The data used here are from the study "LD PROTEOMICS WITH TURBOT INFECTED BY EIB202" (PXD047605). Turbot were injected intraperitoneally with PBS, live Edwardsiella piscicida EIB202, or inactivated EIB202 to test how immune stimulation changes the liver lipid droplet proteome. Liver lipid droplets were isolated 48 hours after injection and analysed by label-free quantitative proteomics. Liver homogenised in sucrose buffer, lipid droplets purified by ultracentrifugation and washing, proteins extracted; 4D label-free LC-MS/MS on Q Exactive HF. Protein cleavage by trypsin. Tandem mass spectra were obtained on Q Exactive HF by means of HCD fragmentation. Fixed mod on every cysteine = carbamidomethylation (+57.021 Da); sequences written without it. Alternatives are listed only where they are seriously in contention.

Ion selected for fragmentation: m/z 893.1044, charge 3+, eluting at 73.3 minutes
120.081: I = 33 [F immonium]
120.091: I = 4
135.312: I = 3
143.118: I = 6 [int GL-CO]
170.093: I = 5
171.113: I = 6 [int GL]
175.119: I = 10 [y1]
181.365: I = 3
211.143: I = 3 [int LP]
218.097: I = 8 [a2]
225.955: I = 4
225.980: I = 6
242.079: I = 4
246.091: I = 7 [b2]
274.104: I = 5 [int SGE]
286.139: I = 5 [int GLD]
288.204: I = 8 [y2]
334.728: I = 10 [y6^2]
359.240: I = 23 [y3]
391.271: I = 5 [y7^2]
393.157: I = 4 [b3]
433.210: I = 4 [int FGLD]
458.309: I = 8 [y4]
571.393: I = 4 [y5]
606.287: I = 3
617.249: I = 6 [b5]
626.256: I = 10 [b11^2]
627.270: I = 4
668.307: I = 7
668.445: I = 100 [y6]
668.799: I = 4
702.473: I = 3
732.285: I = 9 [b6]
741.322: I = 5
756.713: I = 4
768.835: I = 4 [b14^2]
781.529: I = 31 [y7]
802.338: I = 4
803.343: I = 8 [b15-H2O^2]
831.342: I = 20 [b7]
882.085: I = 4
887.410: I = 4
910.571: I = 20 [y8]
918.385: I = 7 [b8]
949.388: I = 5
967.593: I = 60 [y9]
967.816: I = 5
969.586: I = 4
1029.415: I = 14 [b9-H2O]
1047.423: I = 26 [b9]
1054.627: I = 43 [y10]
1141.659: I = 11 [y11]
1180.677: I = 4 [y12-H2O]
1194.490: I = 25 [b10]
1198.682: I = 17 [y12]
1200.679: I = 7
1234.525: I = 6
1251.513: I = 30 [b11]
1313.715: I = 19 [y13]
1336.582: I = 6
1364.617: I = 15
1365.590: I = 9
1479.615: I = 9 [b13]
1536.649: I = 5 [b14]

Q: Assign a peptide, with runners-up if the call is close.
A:
1) NMFSHDVSEFGLDGSSGELPLVAIR (99%)

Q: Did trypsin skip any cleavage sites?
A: Missed sites: 0.

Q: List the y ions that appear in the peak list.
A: y1, y2, y3, y4, y5, y6, y7, y8, y9, y10, y11, y12 and y13.

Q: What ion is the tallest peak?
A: Assignment for m/z 668.445: y6, i.e. the last 6 residues (PLVAIR), charge 1+.